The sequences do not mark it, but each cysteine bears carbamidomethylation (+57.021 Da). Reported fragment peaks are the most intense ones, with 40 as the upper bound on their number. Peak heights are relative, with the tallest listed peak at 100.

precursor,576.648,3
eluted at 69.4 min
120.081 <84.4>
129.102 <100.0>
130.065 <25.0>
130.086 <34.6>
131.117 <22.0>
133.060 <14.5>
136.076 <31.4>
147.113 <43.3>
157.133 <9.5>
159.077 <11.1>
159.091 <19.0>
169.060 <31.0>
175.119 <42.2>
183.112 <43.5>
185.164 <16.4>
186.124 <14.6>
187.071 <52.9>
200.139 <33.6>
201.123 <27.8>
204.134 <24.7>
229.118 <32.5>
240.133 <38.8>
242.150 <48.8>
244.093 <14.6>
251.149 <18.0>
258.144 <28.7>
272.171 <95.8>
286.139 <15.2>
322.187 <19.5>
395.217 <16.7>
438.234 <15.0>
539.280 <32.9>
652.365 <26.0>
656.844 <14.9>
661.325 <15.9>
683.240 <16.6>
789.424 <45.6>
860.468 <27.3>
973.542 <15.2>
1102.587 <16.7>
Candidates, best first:
* EGVLQVELAHLTYQK (prob. 99%)
Mods: none
Chemical formula: C78H126N20O24
Calculated monoisotopic mass: 1726.9254 Da
Backbone bonds with an ion: 10 of 14
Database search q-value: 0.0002
Observed mass: 1726.922 Da
Residues whose order the peaks leave open: E1-G2, L4-V6, Y13-Q14
Peak assignments: 147.113 -> y1; 438.234 -> y3; 539.280 -> y4; 652.365 -> y5; 789.424 -> y6; 395.217 -> y6^2; 860.468 -> y7; 973.542 -> y8; 1102.587 -> y9; 187.071 -> b2; 286.139 -> b3; 129.102 -> y1-H2O; 130.086 -> y1-NH3; 656.844 -> y11-NH3^2; 169.060 -> b2-H2O; 159.077 -> a2; 258.144 -> a3; 322.187 -> int LAH; 136.076 -> immonium Y

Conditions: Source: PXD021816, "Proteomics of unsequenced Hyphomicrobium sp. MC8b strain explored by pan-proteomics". The sample comes from Hyphomicrobium sp. MC8b. Protease: trypsin. Tandem mass spectra were obtained on Q Exactive HF.